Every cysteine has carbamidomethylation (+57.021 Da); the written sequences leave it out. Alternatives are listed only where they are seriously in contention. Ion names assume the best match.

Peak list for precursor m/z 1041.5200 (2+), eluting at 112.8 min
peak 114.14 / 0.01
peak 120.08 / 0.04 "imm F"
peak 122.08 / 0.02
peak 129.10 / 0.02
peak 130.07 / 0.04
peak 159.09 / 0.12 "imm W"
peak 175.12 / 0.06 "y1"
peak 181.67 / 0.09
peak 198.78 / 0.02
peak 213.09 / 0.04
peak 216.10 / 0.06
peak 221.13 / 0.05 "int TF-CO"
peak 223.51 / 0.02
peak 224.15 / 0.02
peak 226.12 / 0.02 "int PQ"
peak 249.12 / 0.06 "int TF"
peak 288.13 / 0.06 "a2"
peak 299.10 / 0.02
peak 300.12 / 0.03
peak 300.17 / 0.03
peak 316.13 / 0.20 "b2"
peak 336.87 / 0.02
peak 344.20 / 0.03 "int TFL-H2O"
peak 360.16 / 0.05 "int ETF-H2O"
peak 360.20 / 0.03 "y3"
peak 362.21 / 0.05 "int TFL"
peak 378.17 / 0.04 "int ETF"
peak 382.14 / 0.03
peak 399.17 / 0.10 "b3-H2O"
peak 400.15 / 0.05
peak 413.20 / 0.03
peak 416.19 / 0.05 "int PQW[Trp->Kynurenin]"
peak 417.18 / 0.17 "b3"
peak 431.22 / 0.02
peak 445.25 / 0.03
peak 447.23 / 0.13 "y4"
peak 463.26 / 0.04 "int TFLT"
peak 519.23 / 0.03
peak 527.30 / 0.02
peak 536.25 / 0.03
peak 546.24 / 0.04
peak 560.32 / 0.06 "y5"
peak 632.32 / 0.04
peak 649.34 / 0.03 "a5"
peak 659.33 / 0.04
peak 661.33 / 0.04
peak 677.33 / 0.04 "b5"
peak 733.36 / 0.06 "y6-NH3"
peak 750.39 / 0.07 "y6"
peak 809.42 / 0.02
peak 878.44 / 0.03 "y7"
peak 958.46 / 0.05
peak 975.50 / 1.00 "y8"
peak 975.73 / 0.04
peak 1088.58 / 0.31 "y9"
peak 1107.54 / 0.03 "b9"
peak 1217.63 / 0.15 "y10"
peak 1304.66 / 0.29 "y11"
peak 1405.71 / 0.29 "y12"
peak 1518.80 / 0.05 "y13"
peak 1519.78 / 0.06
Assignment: WETFLTSELPQW[Trp->Kynurenin]LSANR
Estimated confidence: 90%
Also possible: nothing close
PTMs: oxidation to kynurenine on W12
Cleavages seen: 14 of 16
Taxon: Mycobacterium tuberculosis

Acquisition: The sample material stems from Mycobacterium tuberculosis H37Rv. The protein sample was treated with trypsin for digestion. The spectra were recorded on Orbitrap Eclipse.